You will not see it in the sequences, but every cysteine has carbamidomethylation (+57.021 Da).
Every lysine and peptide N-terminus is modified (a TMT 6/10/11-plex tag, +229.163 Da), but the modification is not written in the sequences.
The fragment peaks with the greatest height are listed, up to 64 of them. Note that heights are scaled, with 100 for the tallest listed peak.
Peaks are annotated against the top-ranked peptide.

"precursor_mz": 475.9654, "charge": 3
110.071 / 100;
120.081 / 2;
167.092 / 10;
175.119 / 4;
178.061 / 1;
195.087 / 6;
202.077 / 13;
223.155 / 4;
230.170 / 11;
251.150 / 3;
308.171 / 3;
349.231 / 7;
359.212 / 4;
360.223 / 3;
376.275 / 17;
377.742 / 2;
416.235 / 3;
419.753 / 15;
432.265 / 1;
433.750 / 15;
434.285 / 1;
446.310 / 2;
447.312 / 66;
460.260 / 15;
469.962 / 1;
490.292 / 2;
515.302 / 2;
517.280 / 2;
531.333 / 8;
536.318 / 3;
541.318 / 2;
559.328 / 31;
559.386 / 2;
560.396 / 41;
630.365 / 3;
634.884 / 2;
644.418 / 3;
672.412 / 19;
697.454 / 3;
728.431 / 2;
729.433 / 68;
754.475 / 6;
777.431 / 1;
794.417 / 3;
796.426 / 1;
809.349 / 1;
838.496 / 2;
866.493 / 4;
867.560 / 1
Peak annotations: 110.07 Imm-H, 167.09 internal GH-CO, 195.09 internal GH, 223.16 internal HL-CO, 230.17 intact tag, 251.15 internal HL, 308.17 internal IGH, 349.23 y4++, 359.21 b1, 376.28 y1, 377.74 y5++, 432.27 a2, 433.75 b6++, 434.29 y6++, 447.31 y2, 460.26 b2, 469.96 parent-H2O+++, 490.29 b7++, 531.33 a3, 541.32 b3-H2O, 559.33 b3, 560.40 y3, 644.42 a4, 672.41 b4, 697.45 y4, 729.43 b5, 754.48 y5, 838.50 a6, 866.49 b6, 867.56 y6
Putative IDs:
  ETVIGHLAK [0.99]
Modified residues: only the fixed ones; Intensity explained: 87%; Bond coverage: 8 of 8; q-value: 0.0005

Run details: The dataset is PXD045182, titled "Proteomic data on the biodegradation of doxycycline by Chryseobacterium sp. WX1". Species: Chryseobacterium sp. P567. Sample conditions: strain: WX1; material: cells; time: 24 h; medium: doxycycline degradation medium. Peptides were produced with trypsin as the protease. The peptide ions were fragmented by HCD; the mass spectrometer was Orbitrap Exploris 480.